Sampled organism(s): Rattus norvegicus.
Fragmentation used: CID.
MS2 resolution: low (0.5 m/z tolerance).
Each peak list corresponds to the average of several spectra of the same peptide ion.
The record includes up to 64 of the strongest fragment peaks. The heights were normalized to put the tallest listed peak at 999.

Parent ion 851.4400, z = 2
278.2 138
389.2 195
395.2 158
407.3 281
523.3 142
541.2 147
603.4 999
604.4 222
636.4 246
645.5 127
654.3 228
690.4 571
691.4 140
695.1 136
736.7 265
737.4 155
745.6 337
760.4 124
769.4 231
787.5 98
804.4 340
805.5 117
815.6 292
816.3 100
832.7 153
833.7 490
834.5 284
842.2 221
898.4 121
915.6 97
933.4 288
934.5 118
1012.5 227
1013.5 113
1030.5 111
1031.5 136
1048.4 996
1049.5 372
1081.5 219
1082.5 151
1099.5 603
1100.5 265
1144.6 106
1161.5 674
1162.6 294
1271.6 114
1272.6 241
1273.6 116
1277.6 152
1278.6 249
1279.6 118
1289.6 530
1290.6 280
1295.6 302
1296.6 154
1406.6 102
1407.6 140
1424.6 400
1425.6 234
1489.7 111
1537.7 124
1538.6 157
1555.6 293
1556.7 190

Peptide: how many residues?
15 residues.

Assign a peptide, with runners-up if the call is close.
VITVQLDENSPVEMK
How sure: high

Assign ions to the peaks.
y2 = 278.2; y3-H2O = 389.2; b4-H2O = 395.2; y3 = 407.3; b5-H2O = 523.3; b5 = 541.2; y5 = 603.4; y5 13C = 604.4; b6-H2O = 636.4; y11 2+ = 645.5; b6 = 654.3; y6 = 690.4; y6 13C = 691.4; y12 2+ = 695.1; y13 2+ = 745.6; b7 = 769.4; y7 = 804.4; y7 13C = 805.5; b8 = 898.4; y8 = 933.4; y8 13C = 934.5; b9 = 1012.5; b9 13C = 1013.5; y9 = 1048.4; y9 13C = 1049.5; b10-H2O = 1081.5; b10 = 1099.5; b10 13C = 1100.5; y10 = 1161.5; y10 13C = 1162.6; y11-H2O = 1271.6; b12-H2O = 1277.6; b12-NH3 = 1278.6; b12-NH3 13C = 1279.6; y11 = 1289.6; y11 13C = 1290.6; b12 = 1295.6; b12 13C = 1296.6; b13-H2O = 1406.6; b13-NH3 = 1407.6; b13 = 1424.6; b13 13C = 1425.6; y13 = 1489.7; b14-H2O = 1537.7; b14 = 1555.6; b14 13C = 1556.7

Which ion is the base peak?
What appears at m/z 603.4 is y5, namely the last 5 residues (PVEMK), charge 1+.